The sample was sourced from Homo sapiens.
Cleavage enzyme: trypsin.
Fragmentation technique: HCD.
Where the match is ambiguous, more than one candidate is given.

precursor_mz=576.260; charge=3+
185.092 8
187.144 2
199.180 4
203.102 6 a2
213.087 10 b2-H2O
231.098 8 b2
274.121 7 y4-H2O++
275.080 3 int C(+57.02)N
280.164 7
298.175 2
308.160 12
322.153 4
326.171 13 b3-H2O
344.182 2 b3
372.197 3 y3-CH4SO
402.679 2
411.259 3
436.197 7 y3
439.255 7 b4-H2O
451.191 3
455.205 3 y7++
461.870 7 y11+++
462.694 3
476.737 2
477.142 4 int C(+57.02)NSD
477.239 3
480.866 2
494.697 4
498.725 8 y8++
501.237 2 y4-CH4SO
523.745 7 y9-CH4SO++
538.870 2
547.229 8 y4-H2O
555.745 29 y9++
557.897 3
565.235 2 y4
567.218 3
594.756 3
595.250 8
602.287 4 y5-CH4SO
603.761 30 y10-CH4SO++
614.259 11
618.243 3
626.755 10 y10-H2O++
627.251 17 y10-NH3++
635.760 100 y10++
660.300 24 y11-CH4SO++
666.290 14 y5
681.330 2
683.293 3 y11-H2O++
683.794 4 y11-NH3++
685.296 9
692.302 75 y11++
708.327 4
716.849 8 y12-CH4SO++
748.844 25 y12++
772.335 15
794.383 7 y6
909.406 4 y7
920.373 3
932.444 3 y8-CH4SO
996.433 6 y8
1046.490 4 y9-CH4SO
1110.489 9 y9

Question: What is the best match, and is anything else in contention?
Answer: ETILC(+57.02)NSDKTEM(+15.99)NR
P(correct): 0.99
Alternatives: none